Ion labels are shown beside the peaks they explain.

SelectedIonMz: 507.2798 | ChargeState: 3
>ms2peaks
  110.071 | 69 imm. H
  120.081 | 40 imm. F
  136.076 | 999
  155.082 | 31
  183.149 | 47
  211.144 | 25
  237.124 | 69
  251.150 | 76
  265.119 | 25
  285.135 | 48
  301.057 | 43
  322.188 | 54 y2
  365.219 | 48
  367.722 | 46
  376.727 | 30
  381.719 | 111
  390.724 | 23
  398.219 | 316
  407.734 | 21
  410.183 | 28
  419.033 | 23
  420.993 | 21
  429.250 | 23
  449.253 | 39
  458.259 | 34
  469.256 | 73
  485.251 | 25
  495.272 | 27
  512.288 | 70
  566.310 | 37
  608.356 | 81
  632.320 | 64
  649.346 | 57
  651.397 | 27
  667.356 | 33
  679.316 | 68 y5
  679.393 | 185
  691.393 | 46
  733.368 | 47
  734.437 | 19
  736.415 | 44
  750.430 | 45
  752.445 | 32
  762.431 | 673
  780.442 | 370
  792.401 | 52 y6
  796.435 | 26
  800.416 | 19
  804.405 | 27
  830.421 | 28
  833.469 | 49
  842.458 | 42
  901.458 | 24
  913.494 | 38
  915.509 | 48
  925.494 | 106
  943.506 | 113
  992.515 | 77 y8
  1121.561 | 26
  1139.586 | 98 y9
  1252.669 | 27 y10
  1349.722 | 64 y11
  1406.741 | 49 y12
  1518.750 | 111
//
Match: LGPLFSLLNENHR[Label:13C(6)15N(4)] (90%)
Molecular formula: C62[13C]6H108N16[15N]4O19
Monoisotopic mass: 1518.8182 Da
Share of listed intensity explained: 11%
Bond coverage: 8 of 12
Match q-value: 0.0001
Source protein: 26S proteasome non-ATPase regulatory subunit 5 (PSMD5, Q16401)
Position in protein: 46-58
Neutral mass: 1518.818 Da
Order not shown by the fragments: S6-L7, N9-N11, H12-R13

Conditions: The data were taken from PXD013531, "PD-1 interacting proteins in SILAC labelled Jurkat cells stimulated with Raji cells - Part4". Organism(s): Homo sapiens. Experimental condition: strain: Jurkat T cells with heavy-labelled Raji B cells; material: PD-1-OST affinity-purified complexes from cell lysate; extract: Strep-Tactin affinity purification. The digestion used trypsin. Source instrument: Orbitrap Fusion Lumos. Peaks come from MaxQuant's processed lists, in which most multiply charged fragments are given as 1+.